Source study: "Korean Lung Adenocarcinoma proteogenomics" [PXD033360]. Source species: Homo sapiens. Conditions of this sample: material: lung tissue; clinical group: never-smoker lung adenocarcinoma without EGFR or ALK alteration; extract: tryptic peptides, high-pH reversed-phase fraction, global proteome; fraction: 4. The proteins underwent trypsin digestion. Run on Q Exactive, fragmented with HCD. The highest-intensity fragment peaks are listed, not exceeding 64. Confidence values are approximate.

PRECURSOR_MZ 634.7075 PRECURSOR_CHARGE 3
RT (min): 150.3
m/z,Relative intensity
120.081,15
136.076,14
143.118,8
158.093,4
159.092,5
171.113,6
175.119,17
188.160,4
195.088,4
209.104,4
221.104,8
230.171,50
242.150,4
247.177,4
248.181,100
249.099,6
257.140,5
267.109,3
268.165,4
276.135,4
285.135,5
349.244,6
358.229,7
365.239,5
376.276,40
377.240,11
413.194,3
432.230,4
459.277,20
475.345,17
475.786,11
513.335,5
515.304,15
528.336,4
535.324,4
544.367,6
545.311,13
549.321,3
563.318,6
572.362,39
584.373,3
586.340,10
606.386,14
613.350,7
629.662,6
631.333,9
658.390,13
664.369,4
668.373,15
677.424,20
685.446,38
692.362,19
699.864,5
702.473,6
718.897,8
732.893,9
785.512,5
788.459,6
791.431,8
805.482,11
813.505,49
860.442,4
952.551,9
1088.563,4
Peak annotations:
  376.276 y1 +K[TMT6plex]
  475.345 y2 +V
  606.386 y3 +M
  677.424 y4 +A
  805.482 y5 +Q
  952.551 y6 +F
  545.311 y7 2+ +H
  358.229 b1 +[TMT6plex]-Q
  459.277 b2 +T
  572.362 b3 +L
  685.446 b4 +I
  813.505 b5 +Q
  475.786 b6 2+ +H
  549.321 b7 2+ +F
  613.350 b8 2+ +Q
  788.459 y5-NH3
  544.367 a3
  785.512 a5
  242.150 int(IQ)
  257.140 int(HF-CO)
  276.135 int(FQ)
  285.135 int(HF)
  413.194 int(QHF)
  120.081 Imm-F
  230.171 whole tag
Candidates: {"[TMT6plex]-QTLIQHFQAMVK[TMT6plex]": "firm, 99%"}
Molecular formula: C81[13C]8H146N20[15N]2O21S
Error: +2.3 ppm
Intensity explained: 52%
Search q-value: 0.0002
From protein: Amyloid beta precursor like protein 2 (APLP2, Q06481)
Measured neutral mass: 1901.101 Da
Order not fixed by the main ion series: none